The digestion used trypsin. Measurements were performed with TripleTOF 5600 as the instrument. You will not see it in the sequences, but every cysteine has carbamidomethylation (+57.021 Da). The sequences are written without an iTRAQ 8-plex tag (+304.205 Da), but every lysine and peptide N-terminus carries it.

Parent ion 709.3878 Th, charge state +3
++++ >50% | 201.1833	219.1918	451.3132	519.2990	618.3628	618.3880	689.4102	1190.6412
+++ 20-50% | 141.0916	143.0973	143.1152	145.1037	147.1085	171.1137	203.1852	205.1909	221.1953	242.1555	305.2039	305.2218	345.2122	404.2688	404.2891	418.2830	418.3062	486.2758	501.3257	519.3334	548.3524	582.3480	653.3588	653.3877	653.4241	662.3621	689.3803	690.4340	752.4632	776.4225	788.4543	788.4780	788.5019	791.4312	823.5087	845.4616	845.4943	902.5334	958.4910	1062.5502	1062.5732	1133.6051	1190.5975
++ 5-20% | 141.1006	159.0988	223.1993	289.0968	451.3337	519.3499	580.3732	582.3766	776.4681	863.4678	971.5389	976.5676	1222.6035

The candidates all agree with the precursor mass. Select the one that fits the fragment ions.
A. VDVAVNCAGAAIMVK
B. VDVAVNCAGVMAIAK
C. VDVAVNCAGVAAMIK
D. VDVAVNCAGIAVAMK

D.

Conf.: very likely
Peak labels:
- 289.0968: internal CAG
- 404.2891: b1+
- 451.3132: y1+
- 519.2990: b2+
- 582.3480: y2+
- 618.3880: b3+
- 653.3877: y3+
- 689.4102: b4+
- 752.4632: y4+
- 788.4780: b5+
- 823.5087: y5+
- 902.5334: b6+
- 976.5676: y7-NH3+
- 1062.5502: b7+
- 1133.6051: b8+
- 1190.5975: b9+